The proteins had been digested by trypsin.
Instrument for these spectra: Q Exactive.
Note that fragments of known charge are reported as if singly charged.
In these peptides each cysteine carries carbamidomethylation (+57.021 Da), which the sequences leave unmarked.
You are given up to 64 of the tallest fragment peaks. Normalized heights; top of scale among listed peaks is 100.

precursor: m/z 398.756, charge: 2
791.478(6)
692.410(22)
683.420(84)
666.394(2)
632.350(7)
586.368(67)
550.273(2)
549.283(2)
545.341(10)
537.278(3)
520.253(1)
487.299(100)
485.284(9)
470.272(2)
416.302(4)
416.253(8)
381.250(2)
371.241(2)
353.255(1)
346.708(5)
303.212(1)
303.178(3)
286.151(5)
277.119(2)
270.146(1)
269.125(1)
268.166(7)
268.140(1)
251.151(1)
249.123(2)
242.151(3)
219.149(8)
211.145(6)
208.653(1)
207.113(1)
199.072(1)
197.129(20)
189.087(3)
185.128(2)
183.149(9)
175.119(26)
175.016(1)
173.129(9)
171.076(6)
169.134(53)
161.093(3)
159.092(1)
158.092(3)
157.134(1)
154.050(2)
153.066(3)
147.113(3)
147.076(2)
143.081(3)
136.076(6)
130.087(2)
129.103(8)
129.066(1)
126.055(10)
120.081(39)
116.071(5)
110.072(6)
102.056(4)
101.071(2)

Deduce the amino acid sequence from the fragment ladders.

The precursor at m/z 398.756 with charge 2+ has a neutral mass of 795.497 Da.

For the y series, read from the C-terminus and start from water plus a proton (19.018):
y1 175.119: +156.101 = R
y2 303.178: +128.059 = Q
y4 487.299: +184.121 = a mass that would fit A + L/I
y5 586.368: +99.069 = V
y6 683.420: +97.052 = P
Mass difference, last y ion to MH+: 113.08 = L/I

Beginning at a proton (1.007), read the b ions from the N-terminus:
b2 211.145: +210.138 = a mass that would fit L/I + P
b4 381.250: +170.105 = a mass that would fit A + V, or G + L/I
Mass difference, last b ion to MH+ minus H2O: 397.24 = unidentified residues

b 381.250 plus y 487.299 differs from the neutral mass plus two protons by 71.04 = A
b 381.250 plus y 303.178 differs from the neutral mass plus two protons by 113.08 = L/I

The match is IPVALQR (calculated mass 795.497 Da). Caveat: nothing in these steps tells L from I.

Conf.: confident
Fragment assignments:
ion	m/z
Q immonium	101.07
int(AL-28)	157.13
y1-17	158.09
int(PV-28)	169.13
y1	175.12
a2	183.15
int(AL)	185.13
int(PV)	197.13
b2	211.15
int(LQ)	242.15
int(PVA)	268.17
y2-17	286.15
y2	303.18
a4	353.26
b4	381.25
y4-17	470.27
y4	487.30
y5	586.37
y6-17	666.39
y6	683.42